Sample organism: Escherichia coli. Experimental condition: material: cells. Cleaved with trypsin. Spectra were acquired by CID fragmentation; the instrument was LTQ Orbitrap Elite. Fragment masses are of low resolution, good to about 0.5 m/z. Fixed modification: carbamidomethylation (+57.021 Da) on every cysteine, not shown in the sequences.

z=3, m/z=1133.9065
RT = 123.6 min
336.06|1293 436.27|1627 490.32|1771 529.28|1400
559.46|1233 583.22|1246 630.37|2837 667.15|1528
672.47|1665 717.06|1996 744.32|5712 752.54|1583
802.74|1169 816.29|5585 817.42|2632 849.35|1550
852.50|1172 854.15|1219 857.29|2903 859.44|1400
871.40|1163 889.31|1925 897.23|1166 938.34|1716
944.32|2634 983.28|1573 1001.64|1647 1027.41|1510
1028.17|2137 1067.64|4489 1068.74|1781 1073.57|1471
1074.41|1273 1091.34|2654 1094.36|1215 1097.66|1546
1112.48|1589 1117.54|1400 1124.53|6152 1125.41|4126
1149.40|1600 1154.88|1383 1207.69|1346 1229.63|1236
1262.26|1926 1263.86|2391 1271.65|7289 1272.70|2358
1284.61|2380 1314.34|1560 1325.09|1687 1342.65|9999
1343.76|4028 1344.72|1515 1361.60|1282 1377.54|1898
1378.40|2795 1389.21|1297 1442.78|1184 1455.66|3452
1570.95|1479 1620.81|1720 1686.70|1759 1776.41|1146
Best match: LGEAM[+15.9949]QAVQFGNPAERNDIAM[+15.9949]GPLINAAALER 99%
Calculated monoisotopic mass: 3398.6711 Da; Error: +7.8 ppm; Bonds covered: 15 of 31; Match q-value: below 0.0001; Species: Escherichia coli
Peak annotations: 559.46 (y5); 630.37 (y6); 717.06 (b7); 744.32 (y7); 816.29 (b8); 817.42 (b8 13C); 849.35 (b16-H2O 2+); 857.29 (y8); 944.32 (b9); 1067.64 (y10); 1068.74 (y10 13C); 1091.34 (b10); 1117.54 (y21-H2O 2+); 1124.53 (y11); 1125.41 (y11 13C); 1154.88 (y22 2+); 1271.65 (y12); 1272.70 (y12 13C); 1342.65 (y13); 1343.76 (y13 13C); 1377.54 (y26 2+); 1455.66 (y14); 1570.95 (y15)